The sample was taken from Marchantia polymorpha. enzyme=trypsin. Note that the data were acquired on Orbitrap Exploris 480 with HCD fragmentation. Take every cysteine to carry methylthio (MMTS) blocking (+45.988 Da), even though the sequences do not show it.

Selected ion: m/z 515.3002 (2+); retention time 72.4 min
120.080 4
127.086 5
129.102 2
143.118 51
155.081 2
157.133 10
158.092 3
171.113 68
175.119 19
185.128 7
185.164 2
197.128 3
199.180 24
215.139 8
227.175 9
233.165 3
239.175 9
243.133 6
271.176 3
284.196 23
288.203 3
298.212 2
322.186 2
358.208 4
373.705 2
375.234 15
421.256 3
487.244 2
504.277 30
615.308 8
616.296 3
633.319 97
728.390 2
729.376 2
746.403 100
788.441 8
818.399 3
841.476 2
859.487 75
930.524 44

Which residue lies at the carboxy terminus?
R, arginine.

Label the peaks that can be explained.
{"175.119": "y1 +R", "288.203": "y2 +L", "375.234": "y3 +S", "504.277": "y4 +E", "633.319": "y5 +E", "746.403": "y6 +L", "373.705": "y6²⁺", "859.487": "y7 +L", "930.524": "y8 +A", "171.113": "b2 +VA", "284.196": "b3 +L", "158.092": "y1-NH3", "271.176": "y2-NH3", "358.208": "y3-NH3", "615.308": "y5-H2O", "616.296": "y5-NH3", "728.390": "y6-H2O", "729.376": "y6-NH3", "841.476": "y7-H2O", "143.118": "a2", "157.133": "int. AL-CO", "185.128": "int. AL", "199.180": "int. LL-CO", "215.139": "int. LE-CO", "227.175": "int. LL", "243.133": "int. LE", "298.212": "int. ALL"}

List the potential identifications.
1. VALLEESLR | high

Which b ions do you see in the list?
b2 and b3.